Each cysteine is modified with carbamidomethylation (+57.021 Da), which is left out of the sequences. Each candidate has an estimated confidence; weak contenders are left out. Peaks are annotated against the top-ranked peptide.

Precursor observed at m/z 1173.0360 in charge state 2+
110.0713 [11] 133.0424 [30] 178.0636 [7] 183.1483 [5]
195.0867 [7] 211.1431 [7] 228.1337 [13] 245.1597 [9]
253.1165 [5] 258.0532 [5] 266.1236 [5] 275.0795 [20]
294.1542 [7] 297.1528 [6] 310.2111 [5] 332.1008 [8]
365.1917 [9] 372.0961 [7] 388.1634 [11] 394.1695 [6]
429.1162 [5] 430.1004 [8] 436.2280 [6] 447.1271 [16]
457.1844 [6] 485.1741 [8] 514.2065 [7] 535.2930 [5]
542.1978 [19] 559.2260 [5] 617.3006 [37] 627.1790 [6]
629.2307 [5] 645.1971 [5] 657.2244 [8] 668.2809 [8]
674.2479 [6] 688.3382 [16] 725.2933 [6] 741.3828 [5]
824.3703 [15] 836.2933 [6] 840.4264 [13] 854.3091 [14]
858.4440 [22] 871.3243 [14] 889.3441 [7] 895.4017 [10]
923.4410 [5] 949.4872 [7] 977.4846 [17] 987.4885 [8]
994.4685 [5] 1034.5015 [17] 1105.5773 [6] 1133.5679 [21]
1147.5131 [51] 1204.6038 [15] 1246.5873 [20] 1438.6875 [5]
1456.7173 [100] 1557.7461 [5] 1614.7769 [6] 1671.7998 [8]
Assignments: 110.07 -> imm. H, 133.04 -> imm. C(cam), 183.15 -> internal PL-CO, 195.09 -> internal HG, 211.14 -> internal PL, 228.13 -> b3, 253.12 -> y2, 266.12 -> internal AHG, 275.08 -> internal CN, 294.15 -> internal HGV, 310.21 -> internal PLV, 332.10 -> internal CNG, 365.19 -> internal AHGV, 388.16 -> b4, 447.13 -> internal CNGD, 485.17 -> b5-NH3, 542.20 -> b6-NH3, 559.23 -> b6, 617.30 -> y6, 657.22 -> b7-NH3, 674.25 -> b7, 688.34 -> y7, 840.43 -> y9-H2O, 858.44 -> y9, 871.32 -> b10-H2O, 889.34 -> b10, 987.49 -> y10, 1147.51 -> y11, 1246.59 -> y12, 1438.69 -> y14-H2O, 1456.72 -> y14, 1557.75 -> y15, 1614.78 -> y16, 1671.80 -> y17
Likeliest peptide: GGICNGDGGTPLVCEGLAHGVASF
Confidence: 99%
Runners-up: n/a
Mods: only the fixed ones
Theoretical neutral mass: 2344.0576 Da
Intensity explained: 67%
Bond coverage: 14 of 23
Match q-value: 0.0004
From protein: Azurocidin (AZU1, P20160)
Location: 194-217
Neutral mass: 2344.057 Da
Termini: one end was not made by the enzyme
Stretches of unproven order: G1-I3, N5-G6, P11-L12, G16-L17, H19-A22, S23-F24

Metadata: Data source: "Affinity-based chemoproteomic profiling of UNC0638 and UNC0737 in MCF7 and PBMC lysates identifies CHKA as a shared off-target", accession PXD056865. In terms of species, the sample is from Homo sapiens. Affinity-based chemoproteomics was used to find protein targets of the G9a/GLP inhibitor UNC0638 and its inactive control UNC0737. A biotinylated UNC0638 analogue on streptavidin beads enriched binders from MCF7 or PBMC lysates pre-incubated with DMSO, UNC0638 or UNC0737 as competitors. Recorded for this sample: strain: peripheral blood mononuclear cells; material: whole cell lysate; extract: affinity pull-down on immobilised UNC0965 (biotinylated UNC0638). Protein cleavage by trypsin. Data acquired on Q Exactive. Where isotope peaks gave a fragment's charge, it was converted to its singly charged m/z.